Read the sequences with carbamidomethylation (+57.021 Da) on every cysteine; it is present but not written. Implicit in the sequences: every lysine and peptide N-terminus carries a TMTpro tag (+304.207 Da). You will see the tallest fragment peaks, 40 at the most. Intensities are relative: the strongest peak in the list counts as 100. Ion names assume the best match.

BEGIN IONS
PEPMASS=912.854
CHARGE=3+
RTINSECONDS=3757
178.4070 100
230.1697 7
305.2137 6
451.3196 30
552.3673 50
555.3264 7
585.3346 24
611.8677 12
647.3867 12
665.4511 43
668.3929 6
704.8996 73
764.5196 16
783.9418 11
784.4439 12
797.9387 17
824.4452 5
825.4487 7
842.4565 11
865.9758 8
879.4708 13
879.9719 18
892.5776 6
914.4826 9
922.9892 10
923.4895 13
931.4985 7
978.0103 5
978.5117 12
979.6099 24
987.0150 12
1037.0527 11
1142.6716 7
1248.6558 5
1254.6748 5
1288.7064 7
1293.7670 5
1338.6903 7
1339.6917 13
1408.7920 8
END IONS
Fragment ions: y1 451.3196, y2 552.3673, y3 665.4511, y4 764.5196, y5 892.5776, y6 979.6099, y7 1142.6716, b4++ 555.3264, b5++ 611.8677, b6 1293.7670, b6++ 647.3867, b7 1408.7920, b7++ 704.8996, b8++ 797.9387, b9++ 879.4708, b10++ 922.9892, b11++ 987.0150, b11-H2O++ 978.0103, b11-NH3++ 978.5117, cleaved tag 305.2137, b9++ 13C 879.9719, b10++ 13C 923.4895
Ranking:
#1 KEENLADWYSQVITK, probability 0.99
Chemical formula: C106[13C]21H201N23[15N]6O36
Calculated monoisotopic mass: 2735.5316 Da
Intensity explained: 61%
Protein: Bifunctional glutamate/proline--tRNA ligase (EPRS1, P07814)
Observed mass: 2735.540 Da
Residues the ladder does not order: K1-N4

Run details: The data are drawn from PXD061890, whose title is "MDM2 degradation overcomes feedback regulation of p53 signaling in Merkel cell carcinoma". The analysed material came from Homo sapiens. Protein cleavage by trypsin. Tandem mass spectra were obtained on Orbitrap Fusion Lumos by means of HCD fragmentation.